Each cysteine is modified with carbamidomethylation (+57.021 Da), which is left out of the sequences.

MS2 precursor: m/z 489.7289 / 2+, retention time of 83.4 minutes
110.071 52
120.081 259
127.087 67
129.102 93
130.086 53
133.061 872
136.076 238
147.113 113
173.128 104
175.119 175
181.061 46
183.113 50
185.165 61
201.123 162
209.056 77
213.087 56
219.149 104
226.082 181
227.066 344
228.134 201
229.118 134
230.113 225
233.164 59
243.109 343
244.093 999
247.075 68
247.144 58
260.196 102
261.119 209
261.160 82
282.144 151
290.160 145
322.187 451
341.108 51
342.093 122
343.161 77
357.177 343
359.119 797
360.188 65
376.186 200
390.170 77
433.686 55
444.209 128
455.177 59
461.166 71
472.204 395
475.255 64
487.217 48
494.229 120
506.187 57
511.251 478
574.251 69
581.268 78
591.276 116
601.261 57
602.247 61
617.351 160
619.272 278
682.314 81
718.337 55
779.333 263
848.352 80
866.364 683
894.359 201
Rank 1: DQDLFVQN (prob. 0.99)
Chemical formula: C42H63N11O16
Calculated mass: 977.4454 Da
Precursor error: -2.2 ppm
Share of listed intensity explained: 59%
Measured neutral mass: 977.443 Da
Order not fixed by the main ion series: D1-Q2
Annotation: 120.081 (Imm-F) | 133.061 (y1) | 201.123 (internal DL-CO) | 219.149 (internal FV-CO) | 226.082 (b2-H2O) | 227.066 (b2-NH3) | 228.134 (internal VQ) | 229.118 (internal DL) | 233.164 (internal LF-CO) | 243.109 (y2-H2O) | 244.093 (b2) | 247.144 (internal FV) | 261.119 (y2) | 261.160 (internal LF) | 341.108 (b3-H2O) | 342.093 (b3-NH3) | 343.161 (y3-NH3) | 357.177 (internal QDL) | 359.119 (b3) | 360.188 (y3) | 376.186 (internal DLF) | 444.209 (a4) | 455.177 (b4-NH3) | 472.204 (b4) | 475.255 (internal DLFV) | 591.276 (a5) | 601.261 (b5-H2O) | 602.247 (b5-NH3) | 619.272 (b5) | 718.337 (b6)

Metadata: Source organism: Homo sapiens. Proteolysis was carried out with trypsin. Which instrument and fragmentation? Orbitrap Fusion Lumos and HCD.